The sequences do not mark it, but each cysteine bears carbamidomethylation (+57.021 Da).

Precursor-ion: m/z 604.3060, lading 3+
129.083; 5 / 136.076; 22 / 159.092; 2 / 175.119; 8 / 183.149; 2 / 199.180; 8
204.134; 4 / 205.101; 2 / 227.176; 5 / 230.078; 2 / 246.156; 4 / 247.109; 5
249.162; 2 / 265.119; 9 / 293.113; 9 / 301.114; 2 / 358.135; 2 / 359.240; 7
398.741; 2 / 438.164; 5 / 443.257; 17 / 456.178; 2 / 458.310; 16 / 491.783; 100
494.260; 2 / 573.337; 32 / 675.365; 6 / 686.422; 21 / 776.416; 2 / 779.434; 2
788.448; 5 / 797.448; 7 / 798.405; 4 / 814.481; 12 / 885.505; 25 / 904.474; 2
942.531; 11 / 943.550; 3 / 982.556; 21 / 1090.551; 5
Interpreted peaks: y1 175.12; y2 246.16; y3 359.24; y4 458.31; y5 573.34; y6 686.42; y7 814.48; y8 885.51; y8 2+ 443.26; y9 942.53; b2 293.11; b3 456.18; y7-NH3 797.45; y7-H2O 2+ 398.74; b3-H2O 438.16; a2 265.12; int. ND 230.08; int. NDA 301.11; int. NDAG 358.14; Imm-Y 136.08
Candidates, best first:
#1 EYYINDAGAQIDVLAR, very strong, 99%
PTMs: none | Elemental formula: C80H123N21O27 | Precursor error: +3.6 ppm | Explained intensity: 53% | Cleavages seen: 11 of 15 | Protein: Arginine--tRNA ligase (argS, Q57DN0) | Organism: Brucella abortus | Precursor neutral mass: 1809.896 Da | Order taken from the database: E1-Y2, I4-A7

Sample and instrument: Source organism: Brucella abortus. Sample details: strain: 104-M; material: cells. Protein digestion was performed with trypsin. What were the spectra measured on? Q Exactive.